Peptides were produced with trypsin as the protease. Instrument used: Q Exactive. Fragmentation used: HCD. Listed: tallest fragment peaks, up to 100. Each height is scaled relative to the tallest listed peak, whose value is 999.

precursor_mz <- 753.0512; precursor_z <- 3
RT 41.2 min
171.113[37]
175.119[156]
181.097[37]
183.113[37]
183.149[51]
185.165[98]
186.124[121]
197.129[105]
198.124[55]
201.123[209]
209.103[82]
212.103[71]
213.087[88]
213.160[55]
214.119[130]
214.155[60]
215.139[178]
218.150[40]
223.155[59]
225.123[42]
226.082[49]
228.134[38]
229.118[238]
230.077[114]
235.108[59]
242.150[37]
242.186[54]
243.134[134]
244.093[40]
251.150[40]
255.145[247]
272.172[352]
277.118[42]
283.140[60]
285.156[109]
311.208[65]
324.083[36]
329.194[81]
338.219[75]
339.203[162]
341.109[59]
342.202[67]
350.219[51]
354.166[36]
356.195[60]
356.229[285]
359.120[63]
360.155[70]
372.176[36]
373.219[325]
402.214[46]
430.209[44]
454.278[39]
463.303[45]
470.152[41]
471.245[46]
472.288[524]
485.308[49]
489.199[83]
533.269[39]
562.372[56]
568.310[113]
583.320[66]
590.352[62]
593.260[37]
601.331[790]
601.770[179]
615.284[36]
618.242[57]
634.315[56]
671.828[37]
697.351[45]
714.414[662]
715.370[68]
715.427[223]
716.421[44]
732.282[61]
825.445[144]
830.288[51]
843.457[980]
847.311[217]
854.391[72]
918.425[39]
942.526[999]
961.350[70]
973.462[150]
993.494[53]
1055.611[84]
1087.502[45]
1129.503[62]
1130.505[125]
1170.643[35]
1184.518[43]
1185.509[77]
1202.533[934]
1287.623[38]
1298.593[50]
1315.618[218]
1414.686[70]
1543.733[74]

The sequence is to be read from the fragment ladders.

The 3+ precursor at m/z 753.0512 corresponds to a neutral mass of 2256.132 Da.

Take water plus a proton (19.018) as the start and read the y series from the C-terminus:
y1 175.119: +156.101 = R
y2 272.172: +97.053 = P
y3 373.219: +101.047 = T
y4 472.288: +99.069 = V
y5 601.331: +129.043 = E
y6 714.414: +113.083 = L/I
y7 843.457: +129.043 = E
y8 942.526: +99.069 = V
y9 1055.611: +113.085 = L/I
y10 1170.643: +115.032 = D
Taking the last y ion from MH+ leaves 1086.50 = a stretch of undetermined residues

Reading the b ions from the N-terminus, with a proton (1.007) as the start:
b2 242.186: +241.179 = a gap that could be K + L/I
b3 356.229: +114.043 = N
b5 568.310: +212.081 = a gap that could be D + P
b 973.462: +405.152 = a stretch of undetermined residues
b 1087.502: +114.040 = N
b 1202.533: +115.031 = D
b 1315.618: +113.085 = L/I
b 1414.686: +99.068 = V
b 1543.733: +129.047 = E

Sequence with mass gaps: [241.179]N[212.081][405.152]NDLVELEVTPR. Each L may be isoleucine.

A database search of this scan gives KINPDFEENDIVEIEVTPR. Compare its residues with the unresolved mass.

KI weighs 241.179, for the gap of 241.179.
PD weighs 212.080, for the gap of 212.081.
FEE weighs 405.154, for the gap of 405.152.
Its calculated mass is 2256.127 Da, and the precursor gives 2256.132.

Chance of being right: 99%
Fragment matches: 175.119 = y_1, 272.172 = y_2, 373.219 = y_3, 472.288 = y_4, 601.331 = y_5, 714.414 = y_6, 843.457 = y_7, 942.526 = y_8, 1055.611 = y_9, 1170.643 = y_10, 242.186 = b_2, 356.229 = b_3, 568.310 = b_5, 973.462 = b_8, 1087.502 = b_9, 1202.533 = b_10, 601.770 = b_10++, 1315.618 = b_11, 1414.686 = b_12, 1543.733 = b_13, 993.494 = b_17++, 255.145 = y_2-NH3, 356.195 = y_3-NH3, 454.278 = y_4-H2O, 228.134 = y_4-NH3++, 583.320 = y_5-H2O, 825.445 = y_7-H2O, 338.219 = b_3-H2O, 339.203 = b_3-NH3, 1184.518 = b_10-H2O, 1185.509 = b_10-NH3, 593.260 = b_10-NH3++, 1298.593 = b_11-NH3, 1287.623 = a_11, 183.113 = internal VT-H2O, 185.165 = internal IV-CO, 201.123 = internal VT, 212.103 = internal NP, 213.087 = internal PD, 213.160 = internal IV, 215.139 = internal EI-CO, 225.123 = internal EI-H2O, 226.082 = internal EN-H2O, 229.118 = internal DI, 230.077 = internal ND, 243.134 = internal EI, 244.093 = internal EN, 277.118 = internal FE, 341.109 = internal END-H2O, 342.202 = internal IVE, 354.166 = internal EIE-H2O, 359.120 = internal END, 360.155 = internal PDF, 372.176 = internal EIE, 471.245 = internal VEIE, 489.199 = internal PDFE, 618.242 = internal PDFEE, 732.282 = internal PDFEEN